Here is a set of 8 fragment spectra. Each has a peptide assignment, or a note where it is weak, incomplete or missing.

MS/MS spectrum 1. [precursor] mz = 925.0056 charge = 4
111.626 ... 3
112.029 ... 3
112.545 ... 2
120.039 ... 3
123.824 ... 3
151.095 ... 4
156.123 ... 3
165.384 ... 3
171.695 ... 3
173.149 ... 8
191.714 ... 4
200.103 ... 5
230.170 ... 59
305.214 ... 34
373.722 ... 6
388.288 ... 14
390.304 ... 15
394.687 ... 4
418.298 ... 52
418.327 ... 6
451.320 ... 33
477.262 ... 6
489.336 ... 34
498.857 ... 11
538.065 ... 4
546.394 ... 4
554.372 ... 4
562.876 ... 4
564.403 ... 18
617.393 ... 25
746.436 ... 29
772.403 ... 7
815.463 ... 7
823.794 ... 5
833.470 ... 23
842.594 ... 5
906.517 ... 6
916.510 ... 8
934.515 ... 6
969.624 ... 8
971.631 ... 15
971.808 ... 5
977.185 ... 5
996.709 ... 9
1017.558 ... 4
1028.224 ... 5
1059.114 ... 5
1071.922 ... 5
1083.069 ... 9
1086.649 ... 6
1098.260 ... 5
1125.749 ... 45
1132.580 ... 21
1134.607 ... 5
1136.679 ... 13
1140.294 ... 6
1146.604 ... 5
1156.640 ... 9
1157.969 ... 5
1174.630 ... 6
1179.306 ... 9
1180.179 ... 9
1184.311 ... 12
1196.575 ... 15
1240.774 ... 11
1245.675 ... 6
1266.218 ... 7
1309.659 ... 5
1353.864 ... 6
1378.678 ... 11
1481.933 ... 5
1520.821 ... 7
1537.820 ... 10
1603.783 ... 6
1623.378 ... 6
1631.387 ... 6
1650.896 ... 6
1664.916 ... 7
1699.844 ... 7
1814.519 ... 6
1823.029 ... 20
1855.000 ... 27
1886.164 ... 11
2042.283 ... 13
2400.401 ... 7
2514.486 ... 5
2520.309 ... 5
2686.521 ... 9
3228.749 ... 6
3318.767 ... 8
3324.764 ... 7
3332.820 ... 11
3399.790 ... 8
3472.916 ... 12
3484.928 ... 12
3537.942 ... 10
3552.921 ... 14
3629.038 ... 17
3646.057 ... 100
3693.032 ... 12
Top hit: [TMTpro]-LAQESTM[Oxidation]DVEN[Deamidated]DK[TMTpro]QQLDEK[TMTpro]LK[TMTpro] selected as M+1
Conf.: 0.75
Competing matches: [TMTpro]-LAQESTM[Oxidation]DVENDK[TMTpro]Q[Deamidated]QLDEK[TMTpro]LK[TMTpro] selected as M+1, probability 0.05; [TMTpro]-LAQESTM[Oxidation]DVENDK[TMTpro]QQLDEK[TMTpro]LK[TMTpro] selected as M+2, probability 0.05
Protein's organism: Mus musculus
Matched peaks for the leading candidate:
451.320 y1
564.403 y2
996.709 y3
498.857 y3 2+
1125.749 y4
1240.774 y5
1353.864 y6
1481.933 y7
2042.283 y9
1136.679 y11 2+
418.298 b1
489.336 b2
617.393 b3
746.436 b4
833.470 b5
934.515 b6
1196.575 b8
546.394 y2-H2O
554.372 y4-H2O 2+
815.463 b5-H2O
916.510 b6-H2O
1017.558 b7-CH4SO
1132.580 b8-CH4SO
390.304 a1
906.517 a6
305.214 intact tag

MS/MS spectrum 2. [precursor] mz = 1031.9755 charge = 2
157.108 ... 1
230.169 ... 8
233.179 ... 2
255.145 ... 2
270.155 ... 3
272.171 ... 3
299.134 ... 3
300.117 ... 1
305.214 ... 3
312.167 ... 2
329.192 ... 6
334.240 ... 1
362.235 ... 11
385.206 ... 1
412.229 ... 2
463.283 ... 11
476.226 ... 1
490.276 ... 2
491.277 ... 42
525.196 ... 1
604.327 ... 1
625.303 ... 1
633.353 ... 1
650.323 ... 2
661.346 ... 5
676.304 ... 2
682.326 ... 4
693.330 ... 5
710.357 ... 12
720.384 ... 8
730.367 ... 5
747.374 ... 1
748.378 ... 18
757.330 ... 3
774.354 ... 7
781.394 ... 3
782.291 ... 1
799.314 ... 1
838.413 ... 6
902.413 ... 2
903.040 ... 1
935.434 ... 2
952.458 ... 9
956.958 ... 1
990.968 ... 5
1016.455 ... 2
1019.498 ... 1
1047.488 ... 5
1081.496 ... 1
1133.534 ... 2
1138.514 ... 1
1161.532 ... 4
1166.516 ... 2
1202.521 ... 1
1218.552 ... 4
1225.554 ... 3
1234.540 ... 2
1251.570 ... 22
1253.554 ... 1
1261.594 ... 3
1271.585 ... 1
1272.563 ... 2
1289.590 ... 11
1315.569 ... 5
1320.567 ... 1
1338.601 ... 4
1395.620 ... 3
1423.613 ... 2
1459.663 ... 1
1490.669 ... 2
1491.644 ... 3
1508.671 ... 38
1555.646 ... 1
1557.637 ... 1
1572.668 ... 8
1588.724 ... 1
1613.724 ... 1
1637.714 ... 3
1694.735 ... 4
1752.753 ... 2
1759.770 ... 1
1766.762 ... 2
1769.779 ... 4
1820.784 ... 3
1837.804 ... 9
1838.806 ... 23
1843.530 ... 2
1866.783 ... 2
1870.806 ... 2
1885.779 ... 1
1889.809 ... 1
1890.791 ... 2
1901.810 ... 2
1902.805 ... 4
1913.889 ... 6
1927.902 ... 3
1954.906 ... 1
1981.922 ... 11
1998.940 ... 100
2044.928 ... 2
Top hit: [TMTpro]-GEP[Oxidation]GSP[Oxidation]GENGAP[Oxidation]GQM[Oxidation]GPR
Conf.: 0.75
Competing matches: another sequence or form, probability 0.25
Matched peaks:
272.171 y2
329.192 y3
476.226 y4
774.354 y7
902.413 y9
1016.455 y10
1202.521 y12
1315.569 y13
1572.668 y16
362.235 b1
491.277 b2
604.327 b3
661.346 b4
748.378 b5
1047.488 b8
1161.532 b9
1218.552 b10
1289.590 b11
1459.663 b13
157.108 y1-H2O
255.145 y2-NH3
312.167 y3-NH3
412.229 y4-CH4SO
710.357 y7-CH4SO
757.330 y7-NH3
781.394 y8-CH4SO
838.413 y9-CH4SO
952.458 y10-CH4SO
1081.496 y11-CH4SO
1138.514 y12-CH4SO
1251.570 y13-CH4SO
1338.601 y14-CH4SO
1395.620 y15-CH4SO
1508.671 y16-CH4SO
1555.646 y16-NH3
1637.714 y17-CH4SO
730.367 b5-H2O
1271.585 b11-H2O
1272.563 b11-NH3
1870.806 b17-H2O
334.240 a1
463.283 a2
633.353 a4
720.384 a5
1019.498 a8
1133.534 a9
1261.594 a11
299.134 P[Oxidation]GQ internal
300.117 EP[Oxidation]G internal
305.214 intact tag

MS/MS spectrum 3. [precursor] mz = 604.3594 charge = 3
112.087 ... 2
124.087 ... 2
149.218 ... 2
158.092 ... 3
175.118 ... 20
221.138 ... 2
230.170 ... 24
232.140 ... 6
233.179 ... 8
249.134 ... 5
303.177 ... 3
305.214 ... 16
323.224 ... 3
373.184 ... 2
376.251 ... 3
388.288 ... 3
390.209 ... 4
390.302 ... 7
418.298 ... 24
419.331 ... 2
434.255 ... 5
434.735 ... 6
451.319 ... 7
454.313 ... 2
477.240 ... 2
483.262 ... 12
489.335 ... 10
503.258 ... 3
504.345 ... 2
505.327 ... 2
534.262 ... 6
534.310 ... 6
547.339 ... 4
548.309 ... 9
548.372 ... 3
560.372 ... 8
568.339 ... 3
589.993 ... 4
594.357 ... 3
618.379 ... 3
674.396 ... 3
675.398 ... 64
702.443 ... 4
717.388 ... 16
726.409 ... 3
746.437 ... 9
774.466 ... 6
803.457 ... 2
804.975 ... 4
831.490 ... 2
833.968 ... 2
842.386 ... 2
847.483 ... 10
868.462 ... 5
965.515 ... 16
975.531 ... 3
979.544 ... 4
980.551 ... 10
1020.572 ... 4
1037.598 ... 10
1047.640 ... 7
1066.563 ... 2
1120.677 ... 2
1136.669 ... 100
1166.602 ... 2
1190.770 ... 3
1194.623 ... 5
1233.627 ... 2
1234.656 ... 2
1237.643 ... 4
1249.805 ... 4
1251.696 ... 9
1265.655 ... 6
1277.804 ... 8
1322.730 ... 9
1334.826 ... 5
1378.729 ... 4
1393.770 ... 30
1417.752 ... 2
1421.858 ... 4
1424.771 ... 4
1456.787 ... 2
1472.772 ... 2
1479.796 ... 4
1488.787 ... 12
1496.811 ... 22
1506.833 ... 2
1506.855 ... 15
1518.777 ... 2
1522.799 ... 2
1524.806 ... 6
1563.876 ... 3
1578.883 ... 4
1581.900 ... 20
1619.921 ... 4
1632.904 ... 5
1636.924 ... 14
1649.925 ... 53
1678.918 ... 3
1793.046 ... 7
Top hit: none found

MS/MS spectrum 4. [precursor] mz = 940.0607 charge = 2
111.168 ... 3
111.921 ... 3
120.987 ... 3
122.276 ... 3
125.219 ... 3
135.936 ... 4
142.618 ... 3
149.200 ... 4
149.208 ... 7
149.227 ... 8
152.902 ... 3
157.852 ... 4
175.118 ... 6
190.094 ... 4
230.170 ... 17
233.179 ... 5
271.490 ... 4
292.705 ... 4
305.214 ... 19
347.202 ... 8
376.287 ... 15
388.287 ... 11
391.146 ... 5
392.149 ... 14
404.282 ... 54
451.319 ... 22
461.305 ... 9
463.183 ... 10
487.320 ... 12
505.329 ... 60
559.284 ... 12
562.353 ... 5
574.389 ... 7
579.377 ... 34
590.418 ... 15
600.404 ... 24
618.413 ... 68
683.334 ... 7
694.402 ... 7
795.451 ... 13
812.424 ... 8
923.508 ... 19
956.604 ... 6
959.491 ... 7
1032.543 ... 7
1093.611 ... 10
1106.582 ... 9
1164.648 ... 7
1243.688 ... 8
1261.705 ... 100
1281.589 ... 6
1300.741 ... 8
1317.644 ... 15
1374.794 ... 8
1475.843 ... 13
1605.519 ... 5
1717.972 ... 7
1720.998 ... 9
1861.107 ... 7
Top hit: [TMTpro]-VTIPAGIQTDQK[TMTpro]
Conf.: 0.99
Elemental formula: C71[13C]14H145N17[15N]4O25; Bonds covered: 10 of 11; Protein's organism: Mus musculus
Matched peaks:
451.319 y1
579.377 y2
694.402 y3
795.451 y4
923.508 y5
1093.611 y7
1164.648 y8
1261.705 y9
1374.794 y10
1475.843 y11
404.282 b1
505.329 b2
618.413 b3
956.604 b7
1300.741 b10
562.353 y2-NH3
1243.688 y9-H2O
487.320 b2-H2O
600.404 b3-H2O
376.287 a1
590.418 a3
305.214 intact tag

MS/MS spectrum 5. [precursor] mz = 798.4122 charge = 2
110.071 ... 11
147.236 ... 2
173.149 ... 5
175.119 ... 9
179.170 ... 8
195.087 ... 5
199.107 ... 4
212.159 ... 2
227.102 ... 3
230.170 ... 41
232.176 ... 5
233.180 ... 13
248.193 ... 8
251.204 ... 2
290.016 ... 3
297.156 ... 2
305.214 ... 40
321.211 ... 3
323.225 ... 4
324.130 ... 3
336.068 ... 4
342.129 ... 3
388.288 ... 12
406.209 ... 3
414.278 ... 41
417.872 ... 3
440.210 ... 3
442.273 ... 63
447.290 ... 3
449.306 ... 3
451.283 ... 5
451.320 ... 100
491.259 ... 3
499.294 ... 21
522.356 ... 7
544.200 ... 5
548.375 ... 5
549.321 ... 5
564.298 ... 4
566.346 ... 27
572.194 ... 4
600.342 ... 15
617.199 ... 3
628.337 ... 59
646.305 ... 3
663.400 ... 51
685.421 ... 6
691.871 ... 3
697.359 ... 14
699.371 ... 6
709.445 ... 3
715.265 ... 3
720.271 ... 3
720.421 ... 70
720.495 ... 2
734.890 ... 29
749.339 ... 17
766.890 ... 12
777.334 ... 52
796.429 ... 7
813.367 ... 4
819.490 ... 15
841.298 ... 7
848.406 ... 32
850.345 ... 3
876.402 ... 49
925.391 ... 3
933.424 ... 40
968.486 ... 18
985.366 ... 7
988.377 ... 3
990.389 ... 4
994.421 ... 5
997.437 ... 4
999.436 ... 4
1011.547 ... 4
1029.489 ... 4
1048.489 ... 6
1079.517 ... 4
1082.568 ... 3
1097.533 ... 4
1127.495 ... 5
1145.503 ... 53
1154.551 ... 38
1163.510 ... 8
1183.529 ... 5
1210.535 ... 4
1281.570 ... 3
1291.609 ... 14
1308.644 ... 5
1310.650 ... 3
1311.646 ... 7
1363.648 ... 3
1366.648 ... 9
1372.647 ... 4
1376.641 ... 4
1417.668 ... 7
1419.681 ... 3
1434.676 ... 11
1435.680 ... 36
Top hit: [+304.2071]-HGEC[+45.9877]VGPN[+0.9840]K[+304.2071]
Conf.: 0.90
Protein's organism: Mus musculus
Matched peaks:
451.320 y1
566.346 y2
663.400 y3
720.421 y4
819.490 y5
968.486 y6
1097.533 y7
1154.551 y8
442.273 b1
499.294 b2
628.337 b3
777.334 b4
876.402 b5
933.424 b6
1145.503 b8
549.321 y2-NH3
1079.517 y7-H2O
1127.495 b8-H2O
414.278 a1
600.342 a3
749.339 a4
848.406 a5
336.068 GEC[+45.9877] internal
110.071 immonium H
305.214 intact tag

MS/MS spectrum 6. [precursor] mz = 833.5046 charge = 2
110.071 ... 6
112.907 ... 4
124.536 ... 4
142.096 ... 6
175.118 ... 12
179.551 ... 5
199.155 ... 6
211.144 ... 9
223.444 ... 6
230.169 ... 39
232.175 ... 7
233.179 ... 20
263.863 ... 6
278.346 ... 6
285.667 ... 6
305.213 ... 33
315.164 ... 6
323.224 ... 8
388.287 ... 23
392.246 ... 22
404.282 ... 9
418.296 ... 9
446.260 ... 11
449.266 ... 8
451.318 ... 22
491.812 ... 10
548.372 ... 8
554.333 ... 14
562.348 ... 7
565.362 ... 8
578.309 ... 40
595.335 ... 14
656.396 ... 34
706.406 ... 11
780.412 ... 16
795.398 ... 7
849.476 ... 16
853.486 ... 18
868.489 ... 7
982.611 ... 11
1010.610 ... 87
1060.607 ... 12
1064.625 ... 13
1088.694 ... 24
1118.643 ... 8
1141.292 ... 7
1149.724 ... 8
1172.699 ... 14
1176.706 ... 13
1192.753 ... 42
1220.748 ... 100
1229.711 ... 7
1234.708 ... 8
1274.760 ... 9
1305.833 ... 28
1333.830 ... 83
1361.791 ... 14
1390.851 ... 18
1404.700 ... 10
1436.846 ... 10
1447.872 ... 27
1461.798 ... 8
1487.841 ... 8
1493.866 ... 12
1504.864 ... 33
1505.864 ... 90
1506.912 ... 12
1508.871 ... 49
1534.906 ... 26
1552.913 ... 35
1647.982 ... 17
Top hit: [TMTpro]-SGEK[TMTpro]PLLGGSL
Conf.: 0.99
Elemental formula: C62[13C]14H130N14[15N]4O22; Bonds covered: 10 of 10; Protein's organism: Mus musculus
Matched peaks:
446.260 y5
656.396 y7
1088.694 y8
1274.760 y10
392.246 b1
449.266 b2
578.309 b3
1010.610 b4
554.333 b5 2+
1220.748 b6
1333.830 b7
1390.851 b8
1447.872 b9
1534.906 b10
315.164 y4-H2O
982.611 a4
1192.753 a6
1305.833 a7
1506.912 a10
305.213 intact tag

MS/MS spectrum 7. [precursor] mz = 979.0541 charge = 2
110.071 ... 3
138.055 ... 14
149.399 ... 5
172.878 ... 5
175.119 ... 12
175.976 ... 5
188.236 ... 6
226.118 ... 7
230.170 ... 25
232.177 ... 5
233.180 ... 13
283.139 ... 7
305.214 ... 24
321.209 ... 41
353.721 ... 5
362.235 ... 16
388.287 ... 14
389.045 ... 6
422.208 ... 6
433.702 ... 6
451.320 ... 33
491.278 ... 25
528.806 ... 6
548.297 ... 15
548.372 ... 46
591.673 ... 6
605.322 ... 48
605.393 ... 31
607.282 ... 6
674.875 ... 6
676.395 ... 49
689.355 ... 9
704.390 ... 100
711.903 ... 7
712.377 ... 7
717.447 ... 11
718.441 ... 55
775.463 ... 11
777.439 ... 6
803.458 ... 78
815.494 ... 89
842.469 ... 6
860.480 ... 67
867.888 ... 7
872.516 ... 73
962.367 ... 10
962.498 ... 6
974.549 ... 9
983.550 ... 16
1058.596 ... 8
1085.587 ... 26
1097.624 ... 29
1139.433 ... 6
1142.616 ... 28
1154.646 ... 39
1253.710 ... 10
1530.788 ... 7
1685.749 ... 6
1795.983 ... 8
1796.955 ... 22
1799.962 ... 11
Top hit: [TMTpro]-GEGGVVGPQGPP[Oxidation]GPK[TMTpro]
Conf.: 0.75
Competing matches: another sequence or form, probability 0.25
Matched peaks:
451.320 y1
548.372 y2
605.393 y3
718.441 y4
815.494 y5
872.516 y6
1097.624 y8
1154.646 y9
1253.710 y10
362.235 b1
491.278 b2
548.297 b3
605.322 b4
704.390 b5
803.458 b6
860.480 b7
1085.587 b9
1142.616 b10
983.550 y7-NH3
842.469 b7-H2O
676.395 a5
775.463 a6
226.118 PQ internal
283.139 GPQ internal
305.214 intact tag

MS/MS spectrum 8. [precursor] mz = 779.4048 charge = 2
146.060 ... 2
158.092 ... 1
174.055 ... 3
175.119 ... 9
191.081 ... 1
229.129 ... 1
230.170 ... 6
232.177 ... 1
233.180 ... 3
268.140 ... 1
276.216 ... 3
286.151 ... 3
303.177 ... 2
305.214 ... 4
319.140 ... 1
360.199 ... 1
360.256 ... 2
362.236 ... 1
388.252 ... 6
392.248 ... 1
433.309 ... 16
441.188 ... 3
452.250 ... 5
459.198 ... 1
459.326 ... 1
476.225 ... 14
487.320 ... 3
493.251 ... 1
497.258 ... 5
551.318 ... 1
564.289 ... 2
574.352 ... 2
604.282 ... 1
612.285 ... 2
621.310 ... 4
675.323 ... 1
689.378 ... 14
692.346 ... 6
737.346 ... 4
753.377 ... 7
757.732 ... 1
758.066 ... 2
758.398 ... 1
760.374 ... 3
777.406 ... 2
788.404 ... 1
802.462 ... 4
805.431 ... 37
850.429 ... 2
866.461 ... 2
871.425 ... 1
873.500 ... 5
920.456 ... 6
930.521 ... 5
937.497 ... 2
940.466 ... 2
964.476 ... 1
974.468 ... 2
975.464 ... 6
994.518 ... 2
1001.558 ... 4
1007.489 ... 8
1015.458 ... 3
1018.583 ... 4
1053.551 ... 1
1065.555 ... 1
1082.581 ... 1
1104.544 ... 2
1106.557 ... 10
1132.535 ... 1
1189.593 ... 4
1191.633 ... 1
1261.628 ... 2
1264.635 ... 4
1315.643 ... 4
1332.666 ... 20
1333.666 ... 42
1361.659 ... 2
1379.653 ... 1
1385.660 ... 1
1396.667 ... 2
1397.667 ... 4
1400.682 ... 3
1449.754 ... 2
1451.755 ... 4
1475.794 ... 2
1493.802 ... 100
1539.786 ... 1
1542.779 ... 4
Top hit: [TMTpro]-M[Oxidation]VSDIAGAW[Trp->Kynurenin]QR
Conf.: 0.90
Elemental formula: C60[13C]7H109N17[15N]2O21S; Bonds covered: 10 of 10; Protein's organism: Mus musculus
Matched peaks:
175.119 y1
303.177 y2
493.251 y3
564.289 y4
621.310 y5
692.346 y6
805.431 y7
920.456 y8
1007.489 y9
1106.557 y10
452.250 b1
551.318 b2
753.377 b4
866.461 b5
937.497 b6
994.518 b7
1065.555 b8
158.092 y1-NH3
286.151 y2-NH3
476.225 y3-NH3
604.282 y5-NH3
675.323 y6-NH3
788.404 y7-NH3
487.320 b2-CH4SO
574.352 b3-CH4SO
689.378 b4-CH4SO
802.462 b5-CH4SO
873.500 b6-CH4SO
930.521 b7-CH4SO
1001.558 b8-CH4SO
1191.633 b9-CH4SO
319.140 GAW[Trp->Kynurenin] internal
305.214 intact tag

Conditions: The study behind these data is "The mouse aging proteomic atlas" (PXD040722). This sample is of Mus musculus origin. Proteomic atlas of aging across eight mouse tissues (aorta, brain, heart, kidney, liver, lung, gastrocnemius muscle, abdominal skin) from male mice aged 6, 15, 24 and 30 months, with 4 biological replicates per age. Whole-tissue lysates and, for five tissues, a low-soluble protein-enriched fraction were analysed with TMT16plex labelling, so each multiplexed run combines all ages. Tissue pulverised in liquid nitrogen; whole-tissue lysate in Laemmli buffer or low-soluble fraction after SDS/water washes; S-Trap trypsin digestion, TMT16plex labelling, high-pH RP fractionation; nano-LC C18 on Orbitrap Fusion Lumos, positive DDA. Proteins were digested with trypsin. The mass spectrometer used for acquisition was Orbitrap Fusion Lumos.